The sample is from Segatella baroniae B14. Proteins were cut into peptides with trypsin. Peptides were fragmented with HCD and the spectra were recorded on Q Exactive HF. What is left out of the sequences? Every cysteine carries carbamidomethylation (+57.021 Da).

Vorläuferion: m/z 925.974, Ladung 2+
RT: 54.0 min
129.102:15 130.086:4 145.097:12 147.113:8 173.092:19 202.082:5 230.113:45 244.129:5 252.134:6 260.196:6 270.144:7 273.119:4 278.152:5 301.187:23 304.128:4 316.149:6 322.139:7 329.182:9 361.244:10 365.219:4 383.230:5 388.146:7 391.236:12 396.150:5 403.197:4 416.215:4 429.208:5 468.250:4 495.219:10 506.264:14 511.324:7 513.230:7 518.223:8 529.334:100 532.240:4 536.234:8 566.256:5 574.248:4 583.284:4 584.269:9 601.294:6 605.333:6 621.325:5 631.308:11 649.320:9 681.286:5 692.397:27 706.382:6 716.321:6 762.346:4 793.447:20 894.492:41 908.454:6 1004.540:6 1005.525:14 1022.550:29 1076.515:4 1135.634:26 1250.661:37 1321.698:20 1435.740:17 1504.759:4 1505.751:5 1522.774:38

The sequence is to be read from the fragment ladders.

The uncharged mass of the precursor at m/z 925.974 (2+) is 1849.933 Da.

y ions, from the C-terminus, starting at water plus a proton (19.018):
y1 147.113: +128.095 = K
y2 260.196: +113.083 = L/I
y3 361.244: +101.048 = T
y5 529.334: +168.090 = tentatively A + P, order unknown
y6 692.397: +163.063 = Y
y7 793.447: +101.050 = T
y8 894.492: +101.045 = T
y9 1022.550: +128.058 = Q
y10 1135.634: +113.084 = L/I
y11 1250.661: +115.027 = D
y12 1321.698: +71.037 = A
y13 1435.740: +114.042 = N
y14 1522.774: +87.034 = S
From the end of the y ladder to the whole peptide (MH+): 328.17 = a gap, not read here

b series (read from the N-terminus; start 1.007, a proton):
b2 173.092: +172.085 = tentatively A + T, order unknown
b3 230.113: +57.021 = G
b4 329.182: +99.069 = V
b5 416.215: +87.033 = S
b7 601.294: +185.079 = tentatively A + N, or G + Q, order unknown
b8 716.321: +115.027 = D

Result: <172.085>GVSNADLQTTY<168.090>TLK, incomplete where a mass is shown. Leu and Ile weigh the same, so both are written L.

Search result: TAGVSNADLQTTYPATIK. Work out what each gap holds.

172.085: TA, 172.085 by calculation
168.090: PA, 168.090 by calculation
Calculated mass 1849.942 Da; observed 1849.933 Da.

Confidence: 99%
Peaks accounted for: y1-H2O+ at 129.102, y1-NH3+ at 130.086, a2+ at 145.097, y1+ at 147.113, b2+ at 173.092, internal-SN at 202.082, b3+ at 230.113, internal-GVS at 244.129, internal-PAT-H2O at 252.134, y2+ at 260.196, internal-PAT at 270.144, internal-SNA at 273.119, a4+ at 301.187, b4+ at 329.182, y3+ at 361.244, internal-PATI at 383.230, internal-SNAD at 388.146, b5+ at 416.215, y5-H2O+ at 511.324, b6-NH3+ at 513.230, y5+ at 529.334, b7-H2O+ at 583.284, b7-NH3+ at 584.269, b7+ at 601.294, y6+ at 692.397, b8+ at 716.321, y7+ at 793.447, y8+ at 894.492, y9-H2O+ at 1004.540, y9-NH3+ at 1005.525, y9+ at 1022.550, y10+ at 1135.634, y11+ at 1250.661, y12+ at 1321.698, y13+ at 1435.740, y14-H2O+ at 1504.759, y14-NH3+ at 1505.751, y14+ at 1522.774